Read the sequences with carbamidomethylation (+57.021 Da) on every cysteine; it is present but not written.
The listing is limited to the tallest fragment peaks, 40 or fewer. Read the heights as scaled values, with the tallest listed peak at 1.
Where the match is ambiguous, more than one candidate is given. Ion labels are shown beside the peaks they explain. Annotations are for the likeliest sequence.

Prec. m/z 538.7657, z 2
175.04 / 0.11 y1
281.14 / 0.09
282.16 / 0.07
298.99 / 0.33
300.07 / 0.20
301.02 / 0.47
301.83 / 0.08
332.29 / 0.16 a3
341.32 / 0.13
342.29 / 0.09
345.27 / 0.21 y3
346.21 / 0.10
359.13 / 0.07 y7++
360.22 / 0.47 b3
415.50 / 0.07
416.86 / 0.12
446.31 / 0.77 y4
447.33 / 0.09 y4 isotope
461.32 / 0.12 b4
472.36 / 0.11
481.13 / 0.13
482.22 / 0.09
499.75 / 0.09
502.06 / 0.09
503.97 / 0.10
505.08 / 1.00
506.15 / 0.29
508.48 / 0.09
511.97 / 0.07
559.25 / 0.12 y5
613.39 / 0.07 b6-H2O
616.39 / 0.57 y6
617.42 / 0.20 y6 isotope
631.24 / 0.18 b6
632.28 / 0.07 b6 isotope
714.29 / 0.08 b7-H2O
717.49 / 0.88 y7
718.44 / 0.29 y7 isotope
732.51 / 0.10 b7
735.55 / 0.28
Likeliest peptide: DN(+0.98)ETGITGIR (98%)
Elemental formula: C43H73N13O19 | Calculated mass: 1075.5146 Da | Bonds covered: 6 of 9 | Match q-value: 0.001

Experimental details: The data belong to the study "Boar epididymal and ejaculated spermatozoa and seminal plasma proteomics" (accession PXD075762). Sampled organism(s): Sus scrofa domesticus. The study characterises the proteomes of boar epididymal spermatozoa, ejaculated spermatozoa and seminal plasma to identify seminal plasma proteins bound to ejaculated sperm. Pooled samples from several boars were separated by SDS-PAGE into 20 gel bands each, and each band was analysed by nanoLC-MS/MS, in technical triplicate for the sperm samples. Experimental condition: strain: Pietrain; material: ejaculated spermatozoa; health: mature fertile; fraction: gel band 16; extract: SDS extraction, SDS-PAGE in-gel tryptic digest. The protease here was trypsin. Instrument and fragmentation method: LTQ Orbitrap Velos, CID. Fragment masses are of low resolution, good to about 0.5 m/z.